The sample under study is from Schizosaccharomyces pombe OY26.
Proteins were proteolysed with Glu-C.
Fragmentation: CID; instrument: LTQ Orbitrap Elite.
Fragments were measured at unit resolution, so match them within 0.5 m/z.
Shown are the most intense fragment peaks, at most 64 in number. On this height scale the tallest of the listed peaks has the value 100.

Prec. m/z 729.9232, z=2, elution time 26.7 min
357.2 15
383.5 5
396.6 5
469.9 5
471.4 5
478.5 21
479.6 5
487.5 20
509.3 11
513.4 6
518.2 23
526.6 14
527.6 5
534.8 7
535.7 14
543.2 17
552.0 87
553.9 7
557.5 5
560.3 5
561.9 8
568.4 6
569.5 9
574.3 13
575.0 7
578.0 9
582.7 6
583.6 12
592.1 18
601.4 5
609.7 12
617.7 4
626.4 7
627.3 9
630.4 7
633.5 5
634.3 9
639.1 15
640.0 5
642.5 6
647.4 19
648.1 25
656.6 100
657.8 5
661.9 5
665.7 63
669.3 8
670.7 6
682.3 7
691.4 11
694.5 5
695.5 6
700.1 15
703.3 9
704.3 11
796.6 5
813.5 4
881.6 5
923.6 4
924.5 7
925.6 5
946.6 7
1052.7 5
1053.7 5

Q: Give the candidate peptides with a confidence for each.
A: KIDRRSGKKIEE (prob. 99%)

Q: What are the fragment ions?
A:
mz,ion
656.6,b11++
552.0,y9++
665.7,y11++
518.2,y4
592.1,b10++
357.2,b3
703.3,y6
669.3,b5
946.6,y8
924.5,b8-NH3
513.4,b4
1052.7,b9-NH3
925.6,b8-NH3 iso1
923.6,b8-H2O
813.5,b7

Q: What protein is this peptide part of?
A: Elongation factor 1-alpha-A (tef101, P0CT53), residues 376 to 387 (other genes whose proteins hold it: 1).

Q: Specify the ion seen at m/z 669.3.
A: The identity of the m/z 669.3 peak is b5: the first 5 residues (KIDRR), charge 1+.